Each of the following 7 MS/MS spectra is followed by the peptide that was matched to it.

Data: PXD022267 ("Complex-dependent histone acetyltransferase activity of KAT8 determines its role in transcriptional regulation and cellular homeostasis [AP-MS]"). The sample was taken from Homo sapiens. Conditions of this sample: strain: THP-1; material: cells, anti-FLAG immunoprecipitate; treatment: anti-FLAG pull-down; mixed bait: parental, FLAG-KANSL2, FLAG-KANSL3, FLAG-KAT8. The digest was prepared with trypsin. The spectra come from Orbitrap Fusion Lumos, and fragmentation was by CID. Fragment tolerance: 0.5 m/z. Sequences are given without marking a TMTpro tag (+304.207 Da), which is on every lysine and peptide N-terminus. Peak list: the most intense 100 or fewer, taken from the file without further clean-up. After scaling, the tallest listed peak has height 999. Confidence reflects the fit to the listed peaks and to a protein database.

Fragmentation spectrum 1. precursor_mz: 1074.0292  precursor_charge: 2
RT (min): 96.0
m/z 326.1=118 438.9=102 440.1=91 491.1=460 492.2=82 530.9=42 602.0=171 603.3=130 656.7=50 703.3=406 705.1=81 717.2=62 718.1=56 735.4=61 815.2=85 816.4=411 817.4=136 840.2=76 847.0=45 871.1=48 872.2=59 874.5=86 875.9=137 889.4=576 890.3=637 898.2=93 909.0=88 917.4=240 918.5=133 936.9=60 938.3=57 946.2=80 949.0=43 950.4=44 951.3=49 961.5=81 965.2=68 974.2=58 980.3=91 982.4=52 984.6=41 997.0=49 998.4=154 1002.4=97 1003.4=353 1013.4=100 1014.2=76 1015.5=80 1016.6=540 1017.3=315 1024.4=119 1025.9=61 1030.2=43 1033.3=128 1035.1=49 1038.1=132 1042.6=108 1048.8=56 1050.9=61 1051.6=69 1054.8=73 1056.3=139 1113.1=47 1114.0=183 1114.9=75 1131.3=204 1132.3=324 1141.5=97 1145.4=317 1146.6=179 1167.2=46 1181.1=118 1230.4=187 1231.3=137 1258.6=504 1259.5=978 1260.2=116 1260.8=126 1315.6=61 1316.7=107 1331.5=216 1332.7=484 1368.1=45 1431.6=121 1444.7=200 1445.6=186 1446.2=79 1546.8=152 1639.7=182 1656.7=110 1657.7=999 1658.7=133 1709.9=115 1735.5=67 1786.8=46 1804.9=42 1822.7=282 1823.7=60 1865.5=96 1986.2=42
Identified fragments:
889.4  y7
1016.6  b7
1258.6  b9
491.1  b2
816.4  b5
703.3  y5
1145.4  b8
917.4  b6
1331.5  y11
1131.3  y9
1444.7  b11
1230.4  y10
1445.6  b11 M+1
1639.7  y14-NH3
602.0  y4
998.4  b7-H2O
1231.3  y10 M+1
817.4  b5 M+1
918.5  b6 M+1
326.1  y2
1656.7  y14
438.9  y3
1002.4  y8
815.2  y6-NH3
492.2  b2 M+1
717.2  b4
1315.6  b10
872.2  y7-NH3
871.1  y7-H2O
Proposed sequence: GEPEVTVEIGETYLC[Trioxidation]R 85%; another sequence or form 15%
Formula: C85[13C]7H148N20[15N]2O34S | Monoisotopic mass: 2146.0425 Da | Backbone bonds with an ion: 12 of 15 | Protein's organism: Homo sapiens | Stretches of unproven order: G1-E2, P3-E4, C15-R16

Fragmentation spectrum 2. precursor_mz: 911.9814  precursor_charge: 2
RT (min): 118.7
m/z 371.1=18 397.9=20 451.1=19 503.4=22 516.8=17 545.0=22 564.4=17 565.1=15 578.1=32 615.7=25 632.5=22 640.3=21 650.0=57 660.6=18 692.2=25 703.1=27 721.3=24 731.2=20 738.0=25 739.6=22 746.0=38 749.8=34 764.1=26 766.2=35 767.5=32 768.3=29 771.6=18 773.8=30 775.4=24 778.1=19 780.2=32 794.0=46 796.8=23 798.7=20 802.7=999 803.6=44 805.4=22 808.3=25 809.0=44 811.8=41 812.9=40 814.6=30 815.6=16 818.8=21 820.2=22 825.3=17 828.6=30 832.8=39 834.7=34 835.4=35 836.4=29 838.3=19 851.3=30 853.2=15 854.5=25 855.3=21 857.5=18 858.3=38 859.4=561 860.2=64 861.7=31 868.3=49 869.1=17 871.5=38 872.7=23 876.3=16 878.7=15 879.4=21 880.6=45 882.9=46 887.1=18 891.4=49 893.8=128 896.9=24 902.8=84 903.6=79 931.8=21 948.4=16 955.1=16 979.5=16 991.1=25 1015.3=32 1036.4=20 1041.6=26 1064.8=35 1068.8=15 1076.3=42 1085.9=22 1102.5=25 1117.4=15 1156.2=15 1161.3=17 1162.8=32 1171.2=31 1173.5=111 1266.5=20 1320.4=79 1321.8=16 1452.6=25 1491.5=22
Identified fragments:
1173.5  b8
902.8  parent-H2O^2+
1320.4  b9
868.3  b5
1015.3  b6
703.1  y7-H2O
1102.5  b7
808.3  y8
721.3  y7
1491.5  b11
Proposed sequence: ALYDTFSAFGNILS 90%
Formula: C79[13C]7H128N16[15N]2O25 | Monoisotopic mass: 1821.9474 Da | Backbone bonds with an ion: 6 of 13 | Stretches of unproven order: A1-T5, G10-N11, I12-S14

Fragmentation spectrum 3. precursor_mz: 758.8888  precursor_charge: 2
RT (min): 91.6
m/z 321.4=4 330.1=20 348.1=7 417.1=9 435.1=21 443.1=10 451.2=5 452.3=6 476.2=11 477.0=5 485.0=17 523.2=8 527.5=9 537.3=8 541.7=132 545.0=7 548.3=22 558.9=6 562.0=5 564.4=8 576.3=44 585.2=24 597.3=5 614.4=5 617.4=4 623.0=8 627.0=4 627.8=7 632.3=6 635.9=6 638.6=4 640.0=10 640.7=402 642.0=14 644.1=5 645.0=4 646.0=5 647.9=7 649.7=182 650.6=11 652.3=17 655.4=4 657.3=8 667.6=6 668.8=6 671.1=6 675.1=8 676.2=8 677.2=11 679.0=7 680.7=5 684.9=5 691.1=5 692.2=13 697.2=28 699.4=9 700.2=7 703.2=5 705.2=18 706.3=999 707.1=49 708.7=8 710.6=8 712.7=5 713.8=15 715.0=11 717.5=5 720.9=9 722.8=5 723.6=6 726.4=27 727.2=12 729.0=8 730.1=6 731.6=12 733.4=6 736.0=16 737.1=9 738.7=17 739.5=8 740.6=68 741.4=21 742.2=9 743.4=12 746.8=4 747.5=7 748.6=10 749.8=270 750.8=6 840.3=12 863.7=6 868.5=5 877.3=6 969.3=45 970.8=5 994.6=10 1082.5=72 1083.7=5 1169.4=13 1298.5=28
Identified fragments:
749.8  parent-H2O^2+
1082.5  b7
969.3  b6
1298.5  b9
548.3  y5
435.1  y4
Proposed sequence: FAESTEISELS 90%
Formula: C60[13C]7H106N12[15N]2O25 | Monoisotopic mass: 1515.7629 Da | Backbone bonds with an ion: 3 of 10 | Protein's organism: Homo sapiens | Stretches of unproven order: F1-E6, S8-E9, L10-S11

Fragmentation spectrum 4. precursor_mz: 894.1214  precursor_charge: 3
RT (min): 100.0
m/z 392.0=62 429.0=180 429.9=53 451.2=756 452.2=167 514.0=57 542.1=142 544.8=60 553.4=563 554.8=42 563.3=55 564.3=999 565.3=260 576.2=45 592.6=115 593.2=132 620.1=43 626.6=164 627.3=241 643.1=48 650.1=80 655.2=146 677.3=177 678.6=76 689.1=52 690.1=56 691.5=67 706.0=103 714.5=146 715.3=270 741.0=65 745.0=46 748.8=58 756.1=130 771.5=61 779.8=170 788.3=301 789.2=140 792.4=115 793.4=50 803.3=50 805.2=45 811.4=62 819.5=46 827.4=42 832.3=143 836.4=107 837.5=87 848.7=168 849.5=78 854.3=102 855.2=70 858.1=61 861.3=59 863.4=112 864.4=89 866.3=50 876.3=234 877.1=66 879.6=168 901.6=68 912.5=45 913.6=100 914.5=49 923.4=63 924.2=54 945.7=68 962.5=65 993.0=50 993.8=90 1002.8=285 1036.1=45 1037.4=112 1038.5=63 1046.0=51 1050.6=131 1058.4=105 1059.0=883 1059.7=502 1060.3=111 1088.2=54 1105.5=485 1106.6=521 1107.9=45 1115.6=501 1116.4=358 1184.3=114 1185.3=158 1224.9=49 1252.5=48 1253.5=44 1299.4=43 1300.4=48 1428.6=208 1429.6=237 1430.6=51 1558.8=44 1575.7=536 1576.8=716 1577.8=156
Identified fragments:
564.3  y2
1059.0  b16^2+
451.2  y1
553.4  y7^2+
1575.7  b11
1106.6  b17-H2O^2+
1115.6  b17^2+
1105.5  y7
788.3  b11^2+
1002.8  b15^2+
715.3  b10^2+
565.3  y2 M+1
1428.6  b10
677.3  y3
879.6  y12^2+ or y5
452.2  y1 M+1
792.4  y4
1184.3  b8
1037.4  b7
836.4  b5
706.0  b10-H2O^2+
691.5  y9^2+
923.4  b6
1038.5  b7 M+1
748.8  y10^2+
793.4  y4 M+1
1252.5  y8
1253.5  y8 M+1
1299.4  b9
620.1  b3
Proposed sequence: SIDDTSNFDEFPESDILK 99%
Formula: C106[13C]14H184N22[15N]4O42 | Monoisotopic mass: 2679.3413 Da | Backbone bonds with an ion: 12 of 17 | Protein's organism: Homo sapiens | Stretches of unproven order: S1-D3, D4-T5, P12-S14

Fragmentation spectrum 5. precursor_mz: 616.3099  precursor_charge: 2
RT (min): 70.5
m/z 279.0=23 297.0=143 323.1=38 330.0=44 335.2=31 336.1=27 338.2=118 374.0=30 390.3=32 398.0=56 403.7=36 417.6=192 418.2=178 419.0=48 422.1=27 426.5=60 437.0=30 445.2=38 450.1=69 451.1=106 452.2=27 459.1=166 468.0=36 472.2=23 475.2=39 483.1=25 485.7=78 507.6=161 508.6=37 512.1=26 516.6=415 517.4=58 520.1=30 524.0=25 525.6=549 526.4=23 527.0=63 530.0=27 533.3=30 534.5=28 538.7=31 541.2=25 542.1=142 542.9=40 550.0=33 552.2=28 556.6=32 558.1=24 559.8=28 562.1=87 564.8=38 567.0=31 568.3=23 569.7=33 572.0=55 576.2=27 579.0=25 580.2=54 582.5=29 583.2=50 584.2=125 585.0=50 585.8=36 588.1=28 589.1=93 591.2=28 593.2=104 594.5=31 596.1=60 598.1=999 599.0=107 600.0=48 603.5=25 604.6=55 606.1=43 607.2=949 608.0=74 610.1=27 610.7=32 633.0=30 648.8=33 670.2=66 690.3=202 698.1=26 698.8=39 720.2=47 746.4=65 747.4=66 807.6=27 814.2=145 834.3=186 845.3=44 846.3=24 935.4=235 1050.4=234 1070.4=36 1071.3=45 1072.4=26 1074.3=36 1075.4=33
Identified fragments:
607.2  parent-H2O^2+
935.4  b7
1050.4  b8
690.3  b4
834.3  b6
418.2  b1
814.2  y8
297.0  y2
542.1  y5
562.1  b3
670.2  y6
747.4  b5
398.0  y3
542.9  y5 M+1
475.2  b2
524.0  y5-H2O
279.0  y2-H2O
Proposed sequence: IGSQGSTDY 99%
Formula: C46[13C]7H83N11[15N]2O20 | Monoisotopic mass: 1230.6053 Da | Backbone bonds with an ion: 8 of 8 | Protein's organism: Homo sapiens | Stretches of unproven order: none

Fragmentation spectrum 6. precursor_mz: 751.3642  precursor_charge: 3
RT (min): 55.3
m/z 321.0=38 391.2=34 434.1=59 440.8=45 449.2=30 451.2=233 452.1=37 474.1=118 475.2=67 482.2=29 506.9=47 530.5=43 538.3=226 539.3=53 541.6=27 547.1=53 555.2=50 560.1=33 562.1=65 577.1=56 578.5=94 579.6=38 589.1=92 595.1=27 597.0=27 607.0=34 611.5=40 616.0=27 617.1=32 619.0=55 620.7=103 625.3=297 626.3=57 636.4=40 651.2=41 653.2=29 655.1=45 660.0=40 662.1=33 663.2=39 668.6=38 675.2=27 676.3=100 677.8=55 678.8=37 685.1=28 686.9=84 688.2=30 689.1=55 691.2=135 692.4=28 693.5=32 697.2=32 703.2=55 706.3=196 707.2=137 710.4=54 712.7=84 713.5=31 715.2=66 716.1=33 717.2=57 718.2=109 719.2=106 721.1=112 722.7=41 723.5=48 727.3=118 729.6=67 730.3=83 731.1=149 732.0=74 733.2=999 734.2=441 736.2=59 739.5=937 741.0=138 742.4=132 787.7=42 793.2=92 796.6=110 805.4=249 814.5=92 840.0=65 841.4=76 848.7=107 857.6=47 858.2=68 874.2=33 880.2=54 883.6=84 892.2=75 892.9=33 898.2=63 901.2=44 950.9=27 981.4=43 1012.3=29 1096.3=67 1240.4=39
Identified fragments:
625.3  y3
805.4  b14-H2O^2+
451.2  y1
538.3  y2
706.3  b4
741.0  b13-H2O^2+
848.7  b15-H2O^2+
620.7  b10^2+
793.2  b5 or y14-H2O^2+
814.5  b14^2+
686.9  y11^2+
730.3  y12^2+
841.4  y5
1096.3  b8
562.1  b2
434.1  b1
626.3  y3 M+1
539.3  y2 M+1
981.4  b7
1240.4  b10
452.1  y1 M+1
1012.3  y7
Proposed sequence: EQSGSSTN[Deamidated]GSNGSESSK 95%
Formula: C76[13C]14H148N22[15N]4O40 | Monoisotopic mass: 2251.0697 Da | Backbone bonds with an ion: 12 of 16 | Protein's organism: Homo sapiens | Stretches of unproven order: S3-G4, G9-S10, N11-G12, S13-E14

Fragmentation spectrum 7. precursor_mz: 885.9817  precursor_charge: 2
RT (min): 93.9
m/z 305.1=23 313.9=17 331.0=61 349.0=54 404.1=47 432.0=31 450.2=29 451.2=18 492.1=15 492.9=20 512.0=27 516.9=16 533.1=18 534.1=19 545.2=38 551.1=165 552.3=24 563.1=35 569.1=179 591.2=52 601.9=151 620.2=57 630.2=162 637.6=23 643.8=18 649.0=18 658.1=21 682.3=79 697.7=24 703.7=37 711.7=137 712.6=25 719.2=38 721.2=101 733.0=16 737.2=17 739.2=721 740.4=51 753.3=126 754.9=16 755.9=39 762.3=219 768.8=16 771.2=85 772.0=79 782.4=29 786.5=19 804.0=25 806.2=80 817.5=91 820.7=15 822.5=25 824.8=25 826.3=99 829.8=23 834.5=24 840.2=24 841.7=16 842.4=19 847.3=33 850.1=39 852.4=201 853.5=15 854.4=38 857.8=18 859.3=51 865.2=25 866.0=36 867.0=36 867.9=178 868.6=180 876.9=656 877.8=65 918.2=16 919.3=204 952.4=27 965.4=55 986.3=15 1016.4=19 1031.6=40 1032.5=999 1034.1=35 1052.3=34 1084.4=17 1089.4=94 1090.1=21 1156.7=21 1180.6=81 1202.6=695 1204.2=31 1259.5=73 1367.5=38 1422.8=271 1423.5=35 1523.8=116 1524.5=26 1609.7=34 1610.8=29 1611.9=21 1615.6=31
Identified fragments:
1032.5  b7
739.2  y7
1202.6  b9
876.9  parent-H2O^2+
1422.8  b11
919.3  b6
852.4  y8
569.1  y5
551.1  y5-H2O
1523.8  b12
721.2  y7-H2O
1089.4  b8
806.2  b5
682.3  y6
1259.5  b10
331.0  y3-H2O
965.4  y9
349.0  y3
740.4  y7 M+1
404.1  b1
1367.5  y13
719.2  b4
552.3  y5-H2O M+1
853.5  y8 M+1
Proposed sequence: VNNSSLIGLGYTQT 99%
Formula: C71[13C]7H128N18[15N]2O26 | Monoisotopic mass: 1769.9484 Da | Backbone bonds with an ion: 10 of 13 | Protein's organism: Homo sapiens | Stretches of unproven order: N2-S4, Q13-T14